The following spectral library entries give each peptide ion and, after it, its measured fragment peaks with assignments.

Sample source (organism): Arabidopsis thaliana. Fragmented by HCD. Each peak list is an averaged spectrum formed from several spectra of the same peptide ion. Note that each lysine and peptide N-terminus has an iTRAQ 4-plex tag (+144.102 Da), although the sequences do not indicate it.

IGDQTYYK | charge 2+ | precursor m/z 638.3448
m/z 101.088 (6)
m/z 136.076 (26) (immonium Y)
m/z 143.109 (3)
m/z 145.109 (100) (intact tag)
m/z 145.117 (9)
m/z 158.093 (6)
m/z 175.119 (19)
m/z 185.092 (2)
m/z 204.144 (3)
m/z 212.103 (5) (QT-H2O internal)
m/z 213.086 (3)
m/z 228.183 (9)
m/z 230.115 (3) (QT internal)
m/z 230.198 (14) (a1)
m/z 232.141 (5)
m/z 237.123 (6) (TY-CO internal)
m/z 244.094 (3) (DQ internal)
m/z 246.193 (7)
m/z 258.194 (12) (b1)
m/z 265.120 (3) (TY internal)
m/z 275.947 (2)
m/z 279.154 (10)
m/z 289.214 (3)
m/z 291.216 (87) (y1)
m/z 299.141 (3) (YY-CO internal)
m/z 301.113 (3) (GDQ internal)
m/z 315.217 (3) (b2)
m/z 327.131 (3) (YY internal)
m/z 332.242 (6)
m/z 336.846 (3)
m/z 345.140 (2) (DQT internal)
m/z 350.190 (6)
m/z 358.258 (6)
m/z 366.137 (3)
m/z 375.168 (3)
m/z 384.152 (6)
m/z 388.266 (5)
m/z 402.160 (5) (GDQT internal)
m/z 429.240 (4)
m/z 430.242 (80) (b3)
m/z 444.298 (8)
m/z 445.777 (6)
m/z 447.274 (4)
m/z 453.281 (3)
m/z 454.278 (67) (y2)
m/z 530.309 (3) (a4)
m/z 558.301 (19) (b4)
m/z 615.316 (3)
m/z 617.341 (23) (y3)
m/z 631.362 (3) (a5)
m/z 641.339 (15) (b5-H2O)
m/z 659.350 (7) (b5)
m/z 718.391 (12) (y4)
m/z 794.399 (3)
m/z 822.411 (3) (b6)
m/z 828.435 (3) (y5-H2O)
m/z 829.419 (12) (y5-NH3)
m/z 846.443 (5) (y5)
m/z 856.398 (3)
m/z 943.429 (3)
m/z 1018.496 (5) (y7)
m/z 1044.476 (3)
m/z 1131.470 (4)
m/z 1131.623 (2)
Probability correct: 99%

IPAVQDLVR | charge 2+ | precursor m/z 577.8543
m/z 101.087 (2)
m/z 136.076 (4)
m/z 141.102 (10) (PA-CO internal)
m/z 143.117 (1)
m/z 144.108 (2)
m/z 145.109 (100) (intact tag)
m/z 158.092 (8) (y1-NH3)
m/z 169.097 (15) (PA internal)
m/z 175.119 (30) (y1)
m/z 185.165 (2) (LV-CO internal)
m/z 201.123 (2)
m/z 213.160 (2) (LV internal)
m/z 228.133 (2) (VQ internal)
m/z 229.125 (3)
m/z 230.198 (10) (a1)
m/z 244.093 (5) (QD internal)
m/z 257.161 (3) (y2-NH3)
m/z 258.193 (7) (b1)
m/z 268.165 (7) (PAV internal)
m/z 274.187 (2) (y2)
m/z 291.215 (4)
m/z 343.161 (5) (VQD internal)
m/z 357.176 (5) (QDL internal)
m/z 370.245 (2) (y3-NH3)
m/z 387.271 (23) (y3)
m/z 396.224 (5) (PAVQ internal)
m/z 414.196 (2) (AVQD internal)
m/z 426.284 (2) (b3)
m/z 456.245 (2) (VQDL internal)
m/z 465.244 (2)
m/z 493.240 (2)
m/z 502.298 (3) (y4)
m/z 511.251 (8) (PAVQD internal)
m/z 596.342 (2)
m/z 613.328 (2) (y5-NH3)
m/z 624.334 (2) (PAVQDL internal)
m/z 630.356 (4) (y5)
m/z 729.424 (6) (y6)
m/z 800.462 (7) (y7)
m/z 880.488 (2) (y8-NH3)
m/z 897.514 (36) (y8)
m/z 1010.602 (3)
Probability correct: 99%